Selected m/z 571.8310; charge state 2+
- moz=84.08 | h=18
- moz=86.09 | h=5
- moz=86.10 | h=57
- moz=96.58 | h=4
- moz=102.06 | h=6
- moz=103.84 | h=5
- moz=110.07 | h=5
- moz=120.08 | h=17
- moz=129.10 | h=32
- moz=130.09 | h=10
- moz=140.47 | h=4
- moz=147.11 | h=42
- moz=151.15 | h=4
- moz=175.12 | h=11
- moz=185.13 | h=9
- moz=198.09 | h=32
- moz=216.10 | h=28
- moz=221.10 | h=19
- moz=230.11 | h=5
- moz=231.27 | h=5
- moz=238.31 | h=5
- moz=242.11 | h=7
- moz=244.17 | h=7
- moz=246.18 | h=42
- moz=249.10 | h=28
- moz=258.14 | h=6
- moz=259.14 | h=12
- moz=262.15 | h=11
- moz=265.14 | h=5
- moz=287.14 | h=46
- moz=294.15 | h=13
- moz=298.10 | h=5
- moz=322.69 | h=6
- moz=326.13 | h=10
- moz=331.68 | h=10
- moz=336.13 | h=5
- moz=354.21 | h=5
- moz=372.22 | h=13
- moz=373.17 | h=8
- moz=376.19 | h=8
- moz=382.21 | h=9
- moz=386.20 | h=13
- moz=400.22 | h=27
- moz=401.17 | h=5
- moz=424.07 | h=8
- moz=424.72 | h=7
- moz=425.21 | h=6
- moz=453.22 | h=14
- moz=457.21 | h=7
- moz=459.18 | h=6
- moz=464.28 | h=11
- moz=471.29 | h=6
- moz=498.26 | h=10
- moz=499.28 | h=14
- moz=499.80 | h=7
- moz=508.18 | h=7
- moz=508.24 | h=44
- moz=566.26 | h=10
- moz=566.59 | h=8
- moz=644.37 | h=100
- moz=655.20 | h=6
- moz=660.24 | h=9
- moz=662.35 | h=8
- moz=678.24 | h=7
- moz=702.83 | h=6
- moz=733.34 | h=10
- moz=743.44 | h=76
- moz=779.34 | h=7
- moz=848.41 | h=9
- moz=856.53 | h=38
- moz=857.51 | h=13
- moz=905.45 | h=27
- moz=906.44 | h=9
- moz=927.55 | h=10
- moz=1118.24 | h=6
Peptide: GSAAIVPSQGKK
Certainty: confident, 99%
Close rivals: none
Chemical formula: C49H87N15O16 | Calculated monoisotopic mass: 1141.6455 Da | Cleavages seen: 6 of 11 | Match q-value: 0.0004 | Protein's organism: Saccharomyces cerevisiae | Measured neutral mass: 1141.647 Da
Identified fragments:
* 147.11 = y1 +K
* 644.37 = y6
* 322.69 = y6 2+
* 743.44 = y7 +V
* 372.22 = y7 2+
* 856.53 = y8 +I
* 927.55 = y9 +A
* 464.28 = y9 2+
* 499.80 = y10 2+ +A
* 216.10 = b3 +GSA
* 287.14 = b4 +A
* 400.22 = b5 +I
* 129.10 = y1-H2O
* 130.09 = y1-NH3
* 198.09 = b3-H2O
* 382.21 = b5-H2O
* 259.14 = a4
* 185.13 = AI internal
* 230.11 = SAA internal
* 498.26 = PSQGK internal
* 84.08 = imm K-NH3
* 86.10 = imm L/I

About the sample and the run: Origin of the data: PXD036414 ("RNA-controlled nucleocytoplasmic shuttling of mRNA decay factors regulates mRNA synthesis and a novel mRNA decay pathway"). The specimen is from Saccharomyces cerevisiae. The protein sample was treated with trypsin for digestion. Measured on Q Exactive (HCD).